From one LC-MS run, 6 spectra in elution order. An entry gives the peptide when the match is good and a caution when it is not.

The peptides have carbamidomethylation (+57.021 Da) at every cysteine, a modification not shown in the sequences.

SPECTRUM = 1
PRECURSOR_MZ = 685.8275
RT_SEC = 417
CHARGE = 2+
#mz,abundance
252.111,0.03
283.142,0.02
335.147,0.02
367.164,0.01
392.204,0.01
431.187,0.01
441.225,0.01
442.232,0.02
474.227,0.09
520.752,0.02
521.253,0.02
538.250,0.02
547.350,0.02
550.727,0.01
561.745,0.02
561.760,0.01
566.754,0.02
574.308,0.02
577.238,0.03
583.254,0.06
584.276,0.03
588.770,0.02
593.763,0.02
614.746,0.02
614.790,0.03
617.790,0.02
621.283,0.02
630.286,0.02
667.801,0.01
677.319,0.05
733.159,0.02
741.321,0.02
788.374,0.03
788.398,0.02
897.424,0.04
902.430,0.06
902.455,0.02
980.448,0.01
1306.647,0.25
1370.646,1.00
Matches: {"IAM(ox)HNASGVPSDR": 0.65}
Annotation: y(4) at 474.227; b(5) at 583.254; y(11)(2+) at 593.763; p-17(2+) at 677.319; b(7) at 741.321; y(8) at 788.398; b(9) at 897.424; y(9) at 902.430; p at 1370.646

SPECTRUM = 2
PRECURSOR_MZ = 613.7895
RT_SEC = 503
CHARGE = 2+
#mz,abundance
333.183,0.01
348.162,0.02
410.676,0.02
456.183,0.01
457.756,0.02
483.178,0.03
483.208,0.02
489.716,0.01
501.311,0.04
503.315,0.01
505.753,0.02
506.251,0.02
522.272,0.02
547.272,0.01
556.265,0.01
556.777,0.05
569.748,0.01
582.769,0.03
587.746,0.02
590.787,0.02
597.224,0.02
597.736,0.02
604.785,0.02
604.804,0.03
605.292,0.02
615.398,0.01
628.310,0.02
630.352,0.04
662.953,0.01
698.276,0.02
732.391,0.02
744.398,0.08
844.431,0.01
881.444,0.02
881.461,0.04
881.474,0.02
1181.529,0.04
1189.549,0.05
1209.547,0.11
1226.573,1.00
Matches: {"N(deam)TEHNEAAALR": 0.60}
Annotation: b(4) at 483.178; y(5) at 501.311; y(9)(2+) at 505.753; y(9)(2+) iso1 at 506.251; y(10)-18(2+) at 547.272; b(5) at 597.224; p-18(2+) at 604.785; p-18(2+) iso1 at 605.292; y(6) at 630.352; y(7) at 744.398; y(8) at 881.461; p at 1226.573

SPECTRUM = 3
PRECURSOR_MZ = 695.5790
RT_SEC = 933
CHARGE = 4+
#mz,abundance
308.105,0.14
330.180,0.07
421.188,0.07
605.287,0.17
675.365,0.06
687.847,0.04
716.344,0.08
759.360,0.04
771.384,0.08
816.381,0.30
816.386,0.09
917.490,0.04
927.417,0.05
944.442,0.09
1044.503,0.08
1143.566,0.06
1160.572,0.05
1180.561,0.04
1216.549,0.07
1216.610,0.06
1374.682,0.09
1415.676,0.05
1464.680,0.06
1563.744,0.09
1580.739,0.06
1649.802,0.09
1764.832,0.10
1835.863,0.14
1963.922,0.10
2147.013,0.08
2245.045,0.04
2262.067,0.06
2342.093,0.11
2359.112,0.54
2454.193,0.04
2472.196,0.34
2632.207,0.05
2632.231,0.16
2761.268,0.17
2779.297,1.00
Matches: {"FCLPNSHVMIHQVSGGAQGT(-h2o)ASDVER": 0.40}
Annotation: b(2) at 308.105; b(3) at 421.188; y(5) at 605.287; y(7) at 759.360; y(8) at 816.386; y(9)-17 at 927.417; y(9) at 944.442; y(13) at 1216.549; b(12) at 1464.680; b(13) at 1563.744; y(16) at 1580.739; b(16) at 1764.832; b(17) at 1835.863; b(18) at 1963.922; b(22) at 2262.067; y(23)-17 at 2342.093; y(23) at 2359.112; y(24)-18 at 2454.193; y(24) at 2472.196; y(25) at 2632.231; p at 2779.297

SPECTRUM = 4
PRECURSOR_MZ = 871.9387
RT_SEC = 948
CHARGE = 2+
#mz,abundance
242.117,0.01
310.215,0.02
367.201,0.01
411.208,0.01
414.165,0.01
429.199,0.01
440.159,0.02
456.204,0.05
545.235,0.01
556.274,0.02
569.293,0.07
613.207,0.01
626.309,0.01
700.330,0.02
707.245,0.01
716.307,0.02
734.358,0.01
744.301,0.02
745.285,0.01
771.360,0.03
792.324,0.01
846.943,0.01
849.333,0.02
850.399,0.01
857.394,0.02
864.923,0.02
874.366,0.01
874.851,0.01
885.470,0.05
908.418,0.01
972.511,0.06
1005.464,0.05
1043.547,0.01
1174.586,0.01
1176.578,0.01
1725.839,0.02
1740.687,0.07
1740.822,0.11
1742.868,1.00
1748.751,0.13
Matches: {"PSGVDIMASGPNAGTQLK": 0.90}
Annotation: b(3) at 242.117; b(5) at 456.204; b(6) at 569.293; b(7) at 700.330; b(8) at 771.360; y(9) at 885.470; y(10) at 972.511; y(11) at 1043.547; y(12) at 1174.586; p at 1742.868

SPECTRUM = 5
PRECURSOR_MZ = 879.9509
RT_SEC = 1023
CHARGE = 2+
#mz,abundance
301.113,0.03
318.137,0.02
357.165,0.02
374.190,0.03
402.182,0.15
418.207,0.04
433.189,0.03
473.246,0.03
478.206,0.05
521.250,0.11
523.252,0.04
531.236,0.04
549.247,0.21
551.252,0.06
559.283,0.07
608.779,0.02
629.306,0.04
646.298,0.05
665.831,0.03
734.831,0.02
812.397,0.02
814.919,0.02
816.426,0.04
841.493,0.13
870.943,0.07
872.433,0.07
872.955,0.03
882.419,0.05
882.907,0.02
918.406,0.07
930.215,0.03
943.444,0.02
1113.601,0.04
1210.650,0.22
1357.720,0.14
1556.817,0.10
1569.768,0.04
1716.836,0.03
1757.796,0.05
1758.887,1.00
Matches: {"MAAGAFPSNAPAVASAAVR": 0.90}
Annotation: b(5) at 402.182; a(6) at 521.250; b(6)-18 at 531.236; b(6) at 549.247; b(7) at 646.298; y(9) at 841.493; p-18(2+) at 870.943; b(10) at 918.406; y(12) at 1113.601; y(13) at 1210.650; y(14) at 1357.720; y(17) at 1556.817; p at 1758.887

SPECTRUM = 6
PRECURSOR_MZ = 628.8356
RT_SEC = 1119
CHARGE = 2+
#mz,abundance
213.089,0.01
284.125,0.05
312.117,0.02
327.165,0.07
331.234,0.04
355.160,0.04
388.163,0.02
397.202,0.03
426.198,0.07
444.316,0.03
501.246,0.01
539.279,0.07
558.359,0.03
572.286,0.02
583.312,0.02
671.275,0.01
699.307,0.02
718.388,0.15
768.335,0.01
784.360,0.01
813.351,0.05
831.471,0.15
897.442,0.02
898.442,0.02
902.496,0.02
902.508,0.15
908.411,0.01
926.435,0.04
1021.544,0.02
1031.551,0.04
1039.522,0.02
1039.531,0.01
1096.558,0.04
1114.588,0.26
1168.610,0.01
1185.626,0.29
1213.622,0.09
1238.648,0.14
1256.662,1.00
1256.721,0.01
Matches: {"AAT(-h2o)EALCNLLAK": 0.90}
Annotation: internal AT(-h2o)E at 284.125; a(4) at 327.165; y(3) at 331.234; b(4) at 355.160; internal LCN at 388.163; b(5) at 426.198; y(4) at 444.316; internal LCNL at 501.246; b(6) at 539.279; y(5) at 558.359; b(7) at 699.307; y(6) at 718.388; b(8) at 813.351; y(7) at 831.471; a(9) at 898.442; y(8) at 902.508; b(9) at 926.435; y(9) at 1031.551; b(10) at 1039.522; y(10) at 1114.588; y(11) at 1185.626; p at 1256.662

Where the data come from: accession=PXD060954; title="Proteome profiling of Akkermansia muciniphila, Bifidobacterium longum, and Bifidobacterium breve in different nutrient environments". Organism of origin: Akkermansia muciniphila ATCC BAA-835. Sample conditions: strain: ATCC BAA-835; treatment: monoculture; medium: BHI base medium; material: cell pellet; time: 24 h. The digest was prepared with trypsin. The instrument in this experiment was timsTOF Pro.